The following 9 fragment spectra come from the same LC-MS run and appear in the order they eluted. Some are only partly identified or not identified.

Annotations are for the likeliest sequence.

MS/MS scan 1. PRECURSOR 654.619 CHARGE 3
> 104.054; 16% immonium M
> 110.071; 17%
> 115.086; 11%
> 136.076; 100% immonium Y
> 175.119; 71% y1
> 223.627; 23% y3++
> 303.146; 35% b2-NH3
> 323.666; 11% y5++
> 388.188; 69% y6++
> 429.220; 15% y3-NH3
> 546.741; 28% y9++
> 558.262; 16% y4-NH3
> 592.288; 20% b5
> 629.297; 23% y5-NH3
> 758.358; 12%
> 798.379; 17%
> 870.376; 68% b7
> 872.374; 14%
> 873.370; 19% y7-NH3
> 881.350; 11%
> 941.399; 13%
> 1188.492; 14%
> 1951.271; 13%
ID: YRGNTYDAMDEAERDR
Match confidence: 90%
Other candidates: none in contention
Intensity explained: 81% | Protein match: DNA gyrase subunit B (gyrB, D4GZ01)

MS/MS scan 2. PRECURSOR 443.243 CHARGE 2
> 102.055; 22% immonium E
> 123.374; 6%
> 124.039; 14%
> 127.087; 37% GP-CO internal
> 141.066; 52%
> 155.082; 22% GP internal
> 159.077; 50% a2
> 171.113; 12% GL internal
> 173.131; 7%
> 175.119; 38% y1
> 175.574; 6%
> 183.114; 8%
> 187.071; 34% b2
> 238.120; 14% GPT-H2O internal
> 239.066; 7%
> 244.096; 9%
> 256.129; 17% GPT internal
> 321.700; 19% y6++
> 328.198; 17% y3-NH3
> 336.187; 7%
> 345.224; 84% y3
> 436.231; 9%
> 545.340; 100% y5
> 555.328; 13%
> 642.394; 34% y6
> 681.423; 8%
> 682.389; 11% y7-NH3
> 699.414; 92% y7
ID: GEGPTVGLR
Match confidence: 99%
Other candidates: none in contention
Intensity explained: 81%

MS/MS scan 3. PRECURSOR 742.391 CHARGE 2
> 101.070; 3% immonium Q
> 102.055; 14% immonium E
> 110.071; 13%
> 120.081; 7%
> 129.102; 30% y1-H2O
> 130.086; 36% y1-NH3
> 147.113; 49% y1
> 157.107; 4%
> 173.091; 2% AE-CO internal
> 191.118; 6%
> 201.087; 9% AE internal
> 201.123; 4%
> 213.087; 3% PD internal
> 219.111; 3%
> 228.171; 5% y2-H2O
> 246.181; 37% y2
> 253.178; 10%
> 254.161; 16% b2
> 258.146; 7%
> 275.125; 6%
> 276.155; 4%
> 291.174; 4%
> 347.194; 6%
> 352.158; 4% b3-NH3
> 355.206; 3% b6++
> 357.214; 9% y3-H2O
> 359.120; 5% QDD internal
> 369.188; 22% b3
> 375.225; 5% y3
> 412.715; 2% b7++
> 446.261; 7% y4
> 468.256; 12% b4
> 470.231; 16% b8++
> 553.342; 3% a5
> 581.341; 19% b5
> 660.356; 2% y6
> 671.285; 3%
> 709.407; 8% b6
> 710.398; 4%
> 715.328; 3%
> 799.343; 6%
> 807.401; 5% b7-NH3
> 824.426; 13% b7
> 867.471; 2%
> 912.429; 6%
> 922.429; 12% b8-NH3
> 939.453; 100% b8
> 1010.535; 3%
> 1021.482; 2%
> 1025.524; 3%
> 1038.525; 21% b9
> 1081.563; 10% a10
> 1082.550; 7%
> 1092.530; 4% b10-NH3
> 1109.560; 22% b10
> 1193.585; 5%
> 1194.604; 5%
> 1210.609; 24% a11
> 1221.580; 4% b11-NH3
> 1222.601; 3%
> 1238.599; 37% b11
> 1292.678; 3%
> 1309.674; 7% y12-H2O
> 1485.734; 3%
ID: RPDVLQDDVAEVK
Match confidence: 99%
Other candidates: none in contention
Intensity explained: 82%

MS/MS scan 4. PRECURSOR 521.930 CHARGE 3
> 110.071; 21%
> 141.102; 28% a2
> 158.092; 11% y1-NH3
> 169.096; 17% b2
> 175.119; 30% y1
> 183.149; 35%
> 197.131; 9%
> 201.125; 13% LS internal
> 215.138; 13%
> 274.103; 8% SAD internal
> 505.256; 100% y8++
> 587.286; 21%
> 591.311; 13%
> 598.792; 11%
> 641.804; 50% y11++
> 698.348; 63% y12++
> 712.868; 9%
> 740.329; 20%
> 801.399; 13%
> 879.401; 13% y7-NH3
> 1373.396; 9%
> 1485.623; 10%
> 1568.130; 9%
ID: APLSADLREEYGSR
Match confidence: 90%
Other candidates: none in contention
Intensity explained: 64% | Protein match: Large ribosomal subunit protein uL24 (rpl24, A0A558GB52)

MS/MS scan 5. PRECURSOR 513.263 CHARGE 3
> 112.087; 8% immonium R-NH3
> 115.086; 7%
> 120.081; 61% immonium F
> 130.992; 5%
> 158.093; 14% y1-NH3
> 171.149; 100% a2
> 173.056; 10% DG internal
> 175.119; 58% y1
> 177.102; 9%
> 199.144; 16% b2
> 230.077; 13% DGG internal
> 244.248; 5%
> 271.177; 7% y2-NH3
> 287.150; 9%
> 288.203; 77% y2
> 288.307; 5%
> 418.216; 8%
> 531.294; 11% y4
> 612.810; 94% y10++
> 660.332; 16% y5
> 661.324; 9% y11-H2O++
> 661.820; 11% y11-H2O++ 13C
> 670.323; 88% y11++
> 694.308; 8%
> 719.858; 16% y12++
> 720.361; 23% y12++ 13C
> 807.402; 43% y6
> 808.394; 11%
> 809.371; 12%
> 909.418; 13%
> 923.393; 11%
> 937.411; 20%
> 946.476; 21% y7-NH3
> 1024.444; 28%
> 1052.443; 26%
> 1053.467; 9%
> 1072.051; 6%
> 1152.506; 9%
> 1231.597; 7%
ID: VVDGGFRFENEIR
Match confidence: 99%
Other candidates: none in contention
Intensity explained: 77%

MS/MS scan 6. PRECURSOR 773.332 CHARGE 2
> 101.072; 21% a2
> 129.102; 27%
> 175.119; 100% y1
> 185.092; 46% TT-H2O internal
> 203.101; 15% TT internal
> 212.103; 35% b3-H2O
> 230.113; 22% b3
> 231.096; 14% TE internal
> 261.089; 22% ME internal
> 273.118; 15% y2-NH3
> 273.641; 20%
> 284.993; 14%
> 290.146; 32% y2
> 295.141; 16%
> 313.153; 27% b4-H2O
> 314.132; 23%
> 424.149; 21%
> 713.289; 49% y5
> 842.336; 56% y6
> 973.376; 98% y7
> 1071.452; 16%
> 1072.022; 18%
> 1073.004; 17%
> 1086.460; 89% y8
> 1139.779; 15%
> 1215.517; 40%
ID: GATTELMEYMEDR
Match confidence: 99%
Other candidates: none in contention
Intensity explained: 74%

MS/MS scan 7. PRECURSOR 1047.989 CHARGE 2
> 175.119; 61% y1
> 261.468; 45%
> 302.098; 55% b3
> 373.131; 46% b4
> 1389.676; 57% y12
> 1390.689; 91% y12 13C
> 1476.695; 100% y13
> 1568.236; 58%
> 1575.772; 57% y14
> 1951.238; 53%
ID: DGEAFVSPEAVQEYAQAQR
Match confidence: 90%
Other candidates: none in contention
Intensity explained: 75%

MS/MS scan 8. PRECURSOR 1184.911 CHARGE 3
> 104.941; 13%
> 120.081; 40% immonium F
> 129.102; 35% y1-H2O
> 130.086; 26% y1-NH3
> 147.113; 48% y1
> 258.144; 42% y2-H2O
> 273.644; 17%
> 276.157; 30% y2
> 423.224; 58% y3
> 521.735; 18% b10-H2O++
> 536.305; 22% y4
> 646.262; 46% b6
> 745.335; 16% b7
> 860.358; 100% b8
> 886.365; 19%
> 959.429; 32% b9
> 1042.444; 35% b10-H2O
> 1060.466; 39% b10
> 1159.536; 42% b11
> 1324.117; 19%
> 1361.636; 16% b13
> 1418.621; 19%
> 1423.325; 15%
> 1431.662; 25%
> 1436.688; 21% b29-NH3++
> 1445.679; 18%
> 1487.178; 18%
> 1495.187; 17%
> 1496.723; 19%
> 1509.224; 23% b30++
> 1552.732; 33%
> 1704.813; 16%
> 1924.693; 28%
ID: MADRGDVDVTVTTGGTGVTPDDRTVEAATQLFEK
Match confidence: 90%
Other candidates: none in contention
Intensity explained: 71%

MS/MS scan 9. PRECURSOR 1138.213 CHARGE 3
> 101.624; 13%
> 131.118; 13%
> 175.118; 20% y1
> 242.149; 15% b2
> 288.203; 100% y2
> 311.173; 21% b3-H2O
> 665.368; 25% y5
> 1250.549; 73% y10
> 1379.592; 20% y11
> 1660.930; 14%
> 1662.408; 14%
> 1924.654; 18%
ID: LQSIGGVPHASM[+15.9949]PALSEAATVEPEDEDVYDIR
Match confidence: 60%
Other candidates: none in contention

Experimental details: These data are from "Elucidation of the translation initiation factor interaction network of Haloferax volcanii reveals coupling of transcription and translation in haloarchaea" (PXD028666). The material is from Haloferax volcanii. The study maps the protein-protein interaction network of archaeal translation initiation factors and RNA polymerase subunits in Haloferax volcanii. N-terminally His6-tagged baits were overproduced in deletion or wild-type strains, affinity isolated under high salt, and co-isolated proteins identified by LC-MS/MS, with DHFR-overproducing and empty-vector strains as negative controls, in three biological replicates. Sample details: material: cytoplasmic extract, nickel affinity eluate; extract: His6-tag co-affinity isolation, tryptic digest. Proteolysis: trypsin. Spectra were recorded on LTQ Orbitrap Velos using HCD fragmentation.